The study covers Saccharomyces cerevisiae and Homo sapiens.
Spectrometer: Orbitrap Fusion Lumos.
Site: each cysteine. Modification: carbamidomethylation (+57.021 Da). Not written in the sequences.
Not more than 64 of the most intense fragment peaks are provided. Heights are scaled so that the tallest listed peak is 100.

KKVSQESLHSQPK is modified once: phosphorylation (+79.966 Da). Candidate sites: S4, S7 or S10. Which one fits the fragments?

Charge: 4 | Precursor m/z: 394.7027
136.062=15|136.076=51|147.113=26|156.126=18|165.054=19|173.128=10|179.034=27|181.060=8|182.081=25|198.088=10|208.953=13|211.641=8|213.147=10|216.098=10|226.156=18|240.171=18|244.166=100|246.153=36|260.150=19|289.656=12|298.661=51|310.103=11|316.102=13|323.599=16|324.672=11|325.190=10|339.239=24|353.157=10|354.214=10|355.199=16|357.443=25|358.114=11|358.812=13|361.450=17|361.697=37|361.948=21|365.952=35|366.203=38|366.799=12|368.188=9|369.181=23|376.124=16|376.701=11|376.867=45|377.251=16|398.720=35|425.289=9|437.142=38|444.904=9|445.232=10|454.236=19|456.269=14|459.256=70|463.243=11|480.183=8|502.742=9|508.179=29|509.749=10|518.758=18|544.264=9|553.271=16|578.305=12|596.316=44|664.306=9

There is a fit between y7²⁺ at 398.720 and y8²⁺ at 463.243 and S4, and none between y7²⁺ at 398.720 and y8²⁺ at 463.243 and S7. There is a fit between y5²⁺ at 298.661, y4 at 459.256 and y5 at 596.316 and S4, and none between y5²⁺ at 298.661, y4 at 459.256 and y5 at 596.316 and S10. The position is S4, as in KKVS[Phospho]QESLHSQPK.

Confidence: high, 95%
Assigned peaks: y1 147.11 | b4-H3PO4²⁺ 213.15 | y2-H2O 226.16 | b2-NH3 240.17 | y2 244.17 | y5-H2O²⁺ 289.66 | y5²⁺ 298.66 | b3-NH3 339.24 | int(HSQ) 353.16 | y3-H2O 354.21 | y6²⁺ 355.20 | y7²⁺ 398.72 | b4-H3PO4 425.29 | y8-H2O²⁺ 454.24 | y4 459.26 | y8²⁺ 463.24 | y9-NH3²⁺ 518.76 | y5-H2O 578.31 | y5 596.32